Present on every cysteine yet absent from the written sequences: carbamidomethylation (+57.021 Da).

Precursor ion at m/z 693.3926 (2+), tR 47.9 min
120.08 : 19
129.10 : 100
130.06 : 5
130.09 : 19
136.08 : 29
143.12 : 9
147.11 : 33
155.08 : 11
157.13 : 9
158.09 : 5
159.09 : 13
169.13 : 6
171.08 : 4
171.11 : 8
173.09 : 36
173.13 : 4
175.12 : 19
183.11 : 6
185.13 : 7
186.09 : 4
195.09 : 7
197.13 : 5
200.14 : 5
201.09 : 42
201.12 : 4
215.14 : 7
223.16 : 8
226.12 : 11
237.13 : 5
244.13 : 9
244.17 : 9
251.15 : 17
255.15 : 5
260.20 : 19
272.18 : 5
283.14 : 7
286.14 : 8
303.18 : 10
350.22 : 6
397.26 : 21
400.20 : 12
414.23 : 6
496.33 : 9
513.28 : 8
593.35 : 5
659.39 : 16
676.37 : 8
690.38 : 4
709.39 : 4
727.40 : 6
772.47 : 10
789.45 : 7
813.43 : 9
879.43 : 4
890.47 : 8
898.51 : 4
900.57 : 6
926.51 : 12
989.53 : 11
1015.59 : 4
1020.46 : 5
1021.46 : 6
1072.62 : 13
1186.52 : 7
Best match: AEIGDKIYVHLK (high)
PTMs: none
Calculated mass: 1384.7715 Da
Share of listed intensity explained: 58%
Bond coverage: 10 of 11
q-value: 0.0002
Annotated peaks:
120.08 : 19 <?>
129.10 : 100 <y1-18>
130.06 : 5 <?>
130.09 : 19 <y1-17>
136.08 : 29 <imm(Y)>
143.12 : 9 <?>
147.11 : 33 <y1>
155.08 : 11 <?>
157.13 : 9 <?>
158.09 : 5 <?>
159.09 : 13 <?>
169.13 : 6 <?>
171.08 : 4 <?>
171.11 : 8 <?>
173.09 : 36 <a2>
173.13 : 4 <?>
175.12 : 19 <?>
183.11 : 6 <?>
185.13 : 7 <?>
186.09 : 4 <?>
195.09 : 7 <?>
197.13 : 5 <?>
200.14 : 5 <?>
201.09 : 42 <b2>
201.12 : 4 <?>
215.14 : 7 <?>
223.16 : 8 <?>
226.12 : 11 <?>
237.13 : 5 <?>
244.13 : 9 <?>
244.17 : 9 <?>
251.15 : 17 <?>
255.15 : 5 <?>
260.20 : 19 <y2>
272.18 : 5 <?>
283.14 : 7 <?>
286.14 : 8 <internal-IGD>
303.18 : 10 <?>
350.22 : 6 <internal-VHL>
397.26 : 21 <y3>
400.20 : 12 <internal-YVH>
414.23 : 6 <internal-IGDK>
496.33 : 9 <y4>
513.28 : 8 <internal-IYVH>
593.35 : 5 <y10^2+>
659.39 : 16 <y5>
676.37 : 8 <?>
690.38 : 4 <?>
709.39 : 4 <b7-18>
727.40 : 6 <b7>
772.47 : 10 <y6>
789.45 : 7 <?>
813.43 : 9 <?>
879.43 : 4 <?>
890.47 : 8 <b8>
898.51 : 4 <?>
900.57 : 6 <y7>
926.51 : 12 <?>
989.53 : 11 <b9>
1015.59 : 4 <y8>
1020.46 : 5 <?>
1021.46 : 6 <?>
1072.62 : 13 <y9>
1186.52 : 7 <?>

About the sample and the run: The proteins underwent trypsin digestion. The instrument used was Q Exactive.